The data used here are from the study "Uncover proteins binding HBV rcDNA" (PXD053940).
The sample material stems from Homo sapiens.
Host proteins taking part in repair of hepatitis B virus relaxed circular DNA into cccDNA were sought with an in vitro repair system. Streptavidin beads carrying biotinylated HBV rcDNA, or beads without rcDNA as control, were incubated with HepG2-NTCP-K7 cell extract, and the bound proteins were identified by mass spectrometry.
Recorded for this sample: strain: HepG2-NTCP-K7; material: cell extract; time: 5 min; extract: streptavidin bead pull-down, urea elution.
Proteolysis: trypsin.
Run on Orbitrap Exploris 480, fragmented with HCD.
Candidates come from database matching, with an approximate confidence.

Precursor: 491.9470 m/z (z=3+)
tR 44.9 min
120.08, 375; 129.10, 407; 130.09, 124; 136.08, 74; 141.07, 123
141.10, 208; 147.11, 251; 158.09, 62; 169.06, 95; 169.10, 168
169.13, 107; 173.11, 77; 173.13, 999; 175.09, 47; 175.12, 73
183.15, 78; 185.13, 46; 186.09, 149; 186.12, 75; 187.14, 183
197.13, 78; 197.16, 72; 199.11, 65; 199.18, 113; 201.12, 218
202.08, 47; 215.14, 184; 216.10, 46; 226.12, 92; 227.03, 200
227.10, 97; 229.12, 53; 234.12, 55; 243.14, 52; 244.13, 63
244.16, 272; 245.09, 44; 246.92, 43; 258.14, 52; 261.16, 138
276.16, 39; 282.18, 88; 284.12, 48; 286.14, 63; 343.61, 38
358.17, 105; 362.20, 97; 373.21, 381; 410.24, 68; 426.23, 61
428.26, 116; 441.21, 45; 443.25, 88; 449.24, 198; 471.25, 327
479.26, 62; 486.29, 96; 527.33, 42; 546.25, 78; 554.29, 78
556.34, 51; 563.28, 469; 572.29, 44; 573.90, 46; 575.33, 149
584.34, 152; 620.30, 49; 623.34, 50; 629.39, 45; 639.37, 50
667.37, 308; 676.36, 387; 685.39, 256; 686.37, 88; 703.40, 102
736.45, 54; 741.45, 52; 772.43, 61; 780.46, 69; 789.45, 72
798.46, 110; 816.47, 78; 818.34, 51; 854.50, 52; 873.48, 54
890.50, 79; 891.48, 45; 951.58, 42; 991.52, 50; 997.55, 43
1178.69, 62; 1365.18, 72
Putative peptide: (cam)-KGDILTLLNSTNK
Confidence: fair, 65%
Lower-ranked matches: K(cam)GDILTLLNSTNK - speculative, 20%
The fragments leave the site open.
Neutral mass: 1472.819 Da
Ion assignments for the first candidate: 129.10 -> y1-H2O, 130.09 -> y1-NH3, 147.11 -> y1, 186.12 -> b1, 226.12 -> b2-NH3, 243.14 -> b2, 244.13 -> y2-NH3, 261.16 -> y2, 286.14 -> internal GDI, 358.17 -> b3, 362.20 -> y3, 449.24 -> y4, 471.25 -> b4, 546.25 -> y5-NH3, 563.28 -> y5, 584.34 -> b5, 667.37 -> b6-H2O, 676.36 -> y6, 685.39 -> b6, 772.43 -> y7-NH3, 780.46 -> b7-H2O, 789.45 -> y7, 798.46 -> b7, 890.50 -> y8